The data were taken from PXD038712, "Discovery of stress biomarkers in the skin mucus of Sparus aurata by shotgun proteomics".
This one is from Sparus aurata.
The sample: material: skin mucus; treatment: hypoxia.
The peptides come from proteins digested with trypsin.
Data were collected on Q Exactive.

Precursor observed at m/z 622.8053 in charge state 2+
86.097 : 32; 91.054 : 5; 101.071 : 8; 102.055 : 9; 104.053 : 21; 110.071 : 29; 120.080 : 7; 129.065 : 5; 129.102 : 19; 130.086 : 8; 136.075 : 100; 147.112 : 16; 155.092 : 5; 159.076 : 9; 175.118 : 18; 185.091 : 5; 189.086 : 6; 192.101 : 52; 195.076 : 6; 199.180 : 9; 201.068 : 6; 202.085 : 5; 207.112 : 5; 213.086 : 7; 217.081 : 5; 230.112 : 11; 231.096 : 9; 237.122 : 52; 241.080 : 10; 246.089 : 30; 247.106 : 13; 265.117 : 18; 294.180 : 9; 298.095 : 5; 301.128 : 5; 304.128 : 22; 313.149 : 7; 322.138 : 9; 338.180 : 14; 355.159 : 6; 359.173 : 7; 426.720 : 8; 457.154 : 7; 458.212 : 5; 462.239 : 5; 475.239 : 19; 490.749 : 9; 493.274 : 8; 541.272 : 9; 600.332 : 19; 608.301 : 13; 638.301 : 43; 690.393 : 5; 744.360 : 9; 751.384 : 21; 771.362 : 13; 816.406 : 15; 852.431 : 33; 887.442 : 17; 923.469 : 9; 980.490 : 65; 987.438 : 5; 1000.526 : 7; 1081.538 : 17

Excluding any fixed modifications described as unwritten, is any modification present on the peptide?
Negative.

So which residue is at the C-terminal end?
Arginine (R).

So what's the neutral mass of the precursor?
The neutral mass is 1243.596 Da, from (m/z − 1.00728) × 2.

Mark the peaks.
m/z 175.118: y1
m/z 338.180: y2
m/z 475.239: y3
m/z 638.301: y4
m/z 751.384: y5
m/z 852.431: y6
m/z 426.720: y6 2+
m/z 923.469: y7
m/z 462.239: y7 2+
m/z 980.490: y8
m/z 490.749: y8 2+
m/z 1081.538: y9
m/z 541.272: y9 2+
m/z 265.117: b2
m/z 322.138: b3
m/z 458.212: y3-NH3
m/z 247.106: b2-H2O
m/z 304.128: b3-H2O
m/z 237.122: a2
m/z 101.071: int GA-CO
m/z 129.065: int GA
m/z 159.076: int TG
m/z 230.112: int TGA
m/z 301.128: int YH
m/z 86.097: Imm-L/I
m/z 110.071: Imm-H
m/z 136.075: Imm-Y

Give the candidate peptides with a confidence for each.
YTGATIYHYR (99%)

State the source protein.
B30.2/SPRY domain-containing protein (LOC115570588, A0A671Y6K9), residues 480 to 489 (not unique: other genes encoding it, 10).

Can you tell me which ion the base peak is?
m/z 136.075 is due to Imm-Y, that is, the immonium ion of tyrosine.

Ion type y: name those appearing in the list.
y1, y2, y3, y4, y5, y6, y7, y8 and y9.

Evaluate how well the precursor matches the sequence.
Computed m/z 622.8066, giving -2.0 ppm error.